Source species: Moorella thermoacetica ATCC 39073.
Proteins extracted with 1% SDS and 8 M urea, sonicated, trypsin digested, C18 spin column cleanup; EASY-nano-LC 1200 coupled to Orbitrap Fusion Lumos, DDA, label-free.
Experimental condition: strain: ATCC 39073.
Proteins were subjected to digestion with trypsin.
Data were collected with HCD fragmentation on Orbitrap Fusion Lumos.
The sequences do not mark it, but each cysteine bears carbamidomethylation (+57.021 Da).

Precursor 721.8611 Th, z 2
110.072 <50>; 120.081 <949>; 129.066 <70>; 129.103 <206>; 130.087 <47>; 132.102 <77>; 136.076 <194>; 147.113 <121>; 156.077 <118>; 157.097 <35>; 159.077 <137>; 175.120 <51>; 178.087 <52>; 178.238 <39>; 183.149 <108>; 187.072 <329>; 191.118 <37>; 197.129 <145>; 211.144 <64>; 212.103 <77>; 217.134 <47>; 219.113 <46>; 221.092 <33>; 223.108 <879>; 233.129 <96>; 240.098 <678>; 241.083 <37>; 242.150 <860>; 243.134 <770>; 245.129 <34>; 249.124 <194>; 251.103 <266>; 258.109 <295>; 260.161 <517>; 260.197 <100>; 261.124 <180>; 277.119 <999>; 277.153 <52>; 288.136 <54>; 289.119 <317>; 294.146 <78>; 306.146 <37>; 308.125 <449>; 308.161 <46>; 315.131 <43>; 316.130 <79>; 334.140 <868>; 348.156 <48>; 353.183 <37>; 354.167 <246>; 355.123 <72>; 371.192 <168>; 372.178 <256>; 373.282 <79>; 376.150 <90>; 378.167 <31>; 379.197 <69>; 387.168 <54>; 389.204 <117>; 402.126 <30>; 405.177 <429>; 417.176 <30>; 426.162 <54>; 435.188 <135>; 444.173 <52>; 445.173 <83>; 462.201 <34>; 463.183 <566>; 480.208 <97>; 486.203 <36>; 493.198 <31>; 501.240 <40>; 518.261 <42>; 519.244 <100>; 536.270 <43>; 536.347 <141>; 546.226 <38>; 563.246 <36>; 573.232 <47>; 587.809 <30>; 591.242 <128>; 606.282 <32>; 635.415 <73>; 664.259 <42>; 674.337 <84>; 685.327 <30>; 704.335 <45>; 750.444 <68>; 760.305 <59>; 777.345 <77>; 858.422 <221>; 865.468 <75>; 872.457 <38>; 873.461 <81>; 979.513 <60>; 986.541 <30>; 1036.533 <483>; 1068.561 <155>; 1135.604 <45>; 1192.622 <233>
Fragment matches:
* 147.113 = y1 +K
* 260.197 = y2 +I
* 373.282 = y3 +L
* 536.347 = y4 +Y
* 635.415 = y5 +V
* 750.444 = y6 +D
* 865.468 = y7 +D
* 979.513 = y8 +N
* 1036.533 = y9 +G
* 1135.604 = y10 +V
* 1192.622 = y11 +G
* 251.103 = b2 +SY
* 308.125 = b3 +G
* 129.103 = y1-H2O
* 130.087 = y1-NH3
* 587.809 = y11-H2O++
* 223.108 = a2
* 378.167 = int(DVY)
* 402.126 = int(GNDD)
* 444.173 = int(NDDV)
* 136.076 = immonium Y
Candidate peptides:
1. SYGVGNDDVYLIK	high
Molecular formula: C65H99N15O22
Precursor error: -0.9 ppm
Matched intensity: 22%
Backbone bonds with an ion: 11 of 12
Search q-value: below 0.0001
Protein match: SLH domain-containing protein (Moth_2145, Q2RGK4)
Residues: 326-338
Neutral mass: 1441.708 Da
Order not shown by the fragments: S1-Y2